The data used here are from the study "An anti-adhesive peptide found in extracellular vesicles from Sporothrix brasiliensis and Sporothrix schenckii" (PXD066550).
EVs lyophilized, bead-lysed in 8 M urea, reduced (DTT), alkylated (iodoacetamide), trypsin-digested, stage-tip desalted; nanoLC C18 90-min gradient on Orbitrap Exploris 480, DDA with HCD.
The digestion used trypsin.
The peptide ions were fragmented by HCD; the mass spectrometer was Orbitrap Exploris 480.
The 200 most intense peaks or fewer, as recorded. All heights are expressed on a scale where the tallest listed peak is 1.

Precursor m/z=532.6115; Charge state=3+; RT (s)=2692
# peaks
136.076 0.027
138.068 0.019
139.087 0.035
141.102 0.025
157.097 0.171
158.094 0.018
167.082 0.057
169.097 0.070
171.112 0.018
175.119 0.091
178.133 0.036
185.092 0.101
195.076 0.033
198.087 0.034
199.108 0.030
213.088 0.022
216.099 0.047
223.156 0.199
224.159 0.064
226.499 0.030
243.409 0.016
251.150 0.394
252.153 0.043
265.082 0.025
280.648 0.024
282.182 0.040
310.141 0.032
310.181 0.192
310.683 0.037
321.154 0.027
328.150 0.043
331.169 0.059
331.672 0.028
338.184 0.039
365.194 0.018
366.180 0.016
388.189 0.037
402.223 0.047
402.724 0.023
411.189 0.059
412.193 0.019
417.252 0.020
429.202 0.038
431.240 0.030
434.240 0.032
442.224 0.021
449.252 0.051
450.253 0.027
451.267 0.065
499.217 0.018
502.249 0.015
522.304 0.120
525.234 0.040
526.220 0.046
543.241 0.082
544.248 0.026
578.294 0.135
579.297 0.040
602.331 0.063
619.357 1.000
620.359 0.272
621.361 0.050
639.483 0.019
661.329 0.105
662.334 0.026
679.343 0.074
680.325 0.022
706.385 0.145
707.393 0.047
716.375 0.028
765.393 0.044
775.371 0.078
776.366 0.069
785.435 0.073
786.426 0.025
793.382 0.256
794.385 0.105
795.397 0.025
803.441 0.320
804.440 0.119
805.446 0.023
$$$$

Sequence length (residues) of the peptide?
Number of residues: 14.

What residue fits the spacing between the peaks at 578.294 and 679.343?
The spacing comes out at 101.049. That corresponds to threonine (T), residue mass 101.048.

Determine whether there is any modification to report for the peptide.
No reportable modification.

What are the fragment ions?
mz,ion
175.119,y1
338.184,y2
451.267,y3
522.304,y4
619.357,y5
310.181,y5++
706.385,y6
803.441,y7
402.223,y7++
251.150,b2
449.252,b4
578.294,b5
679.343,b6
793.382,b7
158.094,y1-NH3
321.154,y2-NH3
434.240,y3-NH3
602.331,y5-NH3
785.435,y7-H2O
431.240,b4-H2O
280.648,b5-H2O++
661.329,b6-H2O
331.169,b6-H2O++
775.371,b7-H2O
388.189,b7-H2O++
223.156,a2
765.393,a7
141.102,PA-CO internal
157.097,PS-CO internal
167.082,PS-H2O internal
169.097,PA internal
171.112,PT-CO internal
185.092,PS internal
198.087,TN-H2O internal
199.108,PT internal
216.099,TN internal
282.182,PAL internal
310.141,PTE-H2O internal
328.150,PTE internal
543.241,PTETN internal
136.076,Y immonium
224.159,a2 iso1
252.153,b2 iso1
310.683,y5++ iso1
331.672,b6-H2O++ iso1
402.724,y7++ iso1
450.253,b4 iso1
544.248,PTETN internal iso1
579.297,b5 iso1
620.359,y5 iso1
621.361,y5 iso2
662.334,b6-H2O iso1
707.393,y6 iso1
794.385,b7 iso1
804.440,y7 iso1
805.446,y7 iso2

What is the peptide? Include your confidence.
HLPTETNPSPALYR
Match probability: 0.99
Also possible: nothing close